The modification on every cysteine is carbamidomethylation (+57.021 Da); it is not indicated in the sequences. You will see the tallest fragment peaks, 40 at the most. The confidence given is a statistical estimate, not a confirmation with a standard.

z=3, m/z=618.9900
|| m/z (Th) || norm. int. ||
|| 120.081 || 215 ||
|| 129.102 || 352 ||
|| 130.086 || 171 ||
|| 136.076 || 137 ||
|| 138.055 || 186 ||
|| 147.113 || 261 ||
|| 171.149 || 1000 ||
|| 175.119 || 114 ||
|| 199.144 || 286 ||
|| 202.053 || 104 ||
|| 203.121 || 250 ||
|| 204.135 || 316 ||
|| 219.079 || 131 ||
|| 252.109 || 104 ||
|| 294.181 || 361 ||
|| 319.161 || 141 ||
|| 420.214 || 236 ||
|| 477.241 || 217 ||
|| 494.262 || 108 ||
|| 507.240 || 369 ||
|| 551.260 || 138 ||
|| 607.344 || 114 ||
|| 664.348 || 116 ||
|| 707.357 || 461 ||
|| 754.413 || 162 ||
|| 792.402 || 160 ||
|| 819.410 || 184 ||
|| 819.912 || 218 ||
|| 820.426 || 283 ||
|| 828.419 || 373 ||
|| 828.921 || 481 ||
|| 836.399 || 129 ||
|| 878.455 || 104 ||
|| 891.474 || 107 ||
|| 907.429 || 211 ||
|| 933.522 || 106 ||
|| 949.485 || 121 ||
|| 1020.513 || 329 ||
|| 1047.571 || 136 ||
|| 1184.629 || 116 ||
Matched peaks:
y1: 147.113
y2: 204.135
y3: 319.161
y4: 420.214
y5: 507.240
y7: 707.357
y9: 933.522
y10: 1047.571
y11: 1184.629
y16++: 828.921
y17++: 878.455
b2: 199.144
y1-H2O: 129.102
y1-NH3: 130.086
y16-H2O++: 819.912
a2: 171.149
internal HN: 252.109
Best hit: VVGTQN(deam)AHNLITVSTDGK
Match probability: 40%
Other possibilities: VVGTQ(deam)NAHNLITVSTDGK (prob. 30%); VVGTQNAHNLITVSTDGK picked at isotope +1 (prob. 25%)
Protein: Cytoplasmic dynein 1 intermediate chain 1 (DYNC1I1, O14576)
Residues: 397-414
Taxon: Homo sapiens
Measured neutral mass: 1853.948 Da

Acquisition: The specimen is from Homo sapiens. Recorded for this sample: run type: fraction series; strain: HEK293; material: cells; dose: 250 µg peptide; fraction: 06. MS2 fragmentation method: HCD.